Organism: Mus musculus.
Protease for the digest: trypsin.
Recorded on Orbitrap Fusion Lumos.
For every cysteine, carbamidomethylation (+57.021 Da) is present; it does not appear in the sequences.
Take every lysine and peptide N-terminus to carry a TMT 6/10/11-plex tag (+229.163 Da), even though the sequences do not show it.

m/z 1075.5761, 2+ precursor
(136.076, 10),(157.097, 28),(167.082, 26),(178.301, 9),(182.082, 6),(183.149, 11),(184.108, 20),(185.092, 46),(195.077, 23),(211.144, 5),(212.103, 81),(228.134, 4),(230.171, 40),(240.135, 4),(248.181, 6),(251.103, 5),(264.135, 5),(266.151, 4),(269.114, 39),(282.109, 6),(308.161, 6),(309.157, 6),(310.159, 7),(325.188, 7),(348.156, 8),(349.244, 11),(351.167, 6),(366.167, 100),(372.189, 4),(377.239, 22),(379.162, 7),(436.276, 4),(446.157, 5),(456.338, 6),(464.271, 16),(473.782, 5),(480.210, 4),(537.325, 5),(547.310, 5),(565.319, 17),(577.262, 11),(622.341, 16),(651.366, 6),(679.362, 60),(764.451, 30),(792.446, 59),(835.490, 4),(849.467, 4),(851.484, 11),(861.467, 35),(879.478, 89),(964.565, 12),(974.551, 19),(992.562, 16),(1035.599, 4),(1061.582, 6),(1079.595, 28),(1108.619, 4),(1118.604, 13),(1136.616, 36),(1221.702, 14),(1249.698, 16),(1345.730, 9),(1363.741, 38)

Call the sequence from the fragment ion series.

The neutral mass calculated from the precursor m/z 1075.5761 and charge 2+ is 2149.138 Da.

Take water plus a proton (19.018) as the start and read the y series from the C-terminus:
y1 182.082: +163.064 = Y
y2 269.114: +87.032 = S
y3 366.167: +97.053 = P
y4 480.210: +114.043 = N
y5 577.262: +97.052 = P
Subtracting the last y ion from MH+: 1572.88 = unidentified residues

b series, N-terminal end first, starting from the mass of a proton (1.007):
b1 377.239: +376.232 = F with the terminal +229.16
b2 464.271: +87.032 = S
b3 565.319: +101.048 = T
b4 622.341: +57.022 = G
b5 679.362: +57.021 = G
b6 792.446: +113.084 = L/I
b7 879.478: +87.032 = S
b8 992.562: +113.084 = L/I
b9 1079.595: +87.033 = S
b10 1136.616: +57.021 = G
b11 1249.698: +113.082 = L/I
b12 1363.741: +114.043 = N

b 1363.741 plus y 577.262 differs from the neutral mass plus two protons by 210.15 = tentatively L/I + P, order unknown

Combined: FSTGGLSLSGLN(210.15 Da)PNPSY. These steps give only the mass of each gap. L stands for leucine or isoleucine, which have the same mass.

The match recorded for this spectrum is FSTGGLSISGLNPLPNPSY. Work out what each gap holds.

210.15 = PL (calculated 210.137)
Its calculated mass is 2149.126 Da, and the precursor gives 2149.138.

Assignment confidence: very high
Marked peaks: immonium Y = 136.076, internal-PS-CO = 157.097, internal-PS-H2O = 167.082, y1+ = 182.082, internal-PL-CO = 183.149, internal-NP-CO = 184.108, internal-PS = 185.092, internal-PL = 211.144, internal-NP = 212.103, internal-LN = 228.134, cleaved tag = 230.171, y2-H2O+ = 251.103, y2+ = 269.114, internal-PNP = 309.157, internal-LNP = 325.188, y3-H2O+ = 348.156, a1+ = 349.244, y3+ = 366.167, internal-SGLN = 372.189, b1+ = 377.239, a2+ = 436.276, b2+ = 464.271, y4+ = 480.210, a3+ = 537.325, b3-H2O+ = 547.310, b3+ = 565.319, y5+ = 577.262, b4+ = 622.341, a5+ = 651.366, b5+ = 679.362, a6+ = 764.451, b6+ = 792.446, a7+ = 851.484, b7-H2O+ = 861.467, b7+ = 879.478, a8+ = 964.565, b8-H2O+ = 974.551, b8+ = 992.562, b9-H2O+ = 1061.582, b9+ = 1079.595, a10+ = 1108.619, b10-H2O+ = 1118.604, b10+ = 1136.616, a11+ = 1221.702, b11+ = 1249.698, b12-H2O+ = 1345.730, b12+ = 1363.741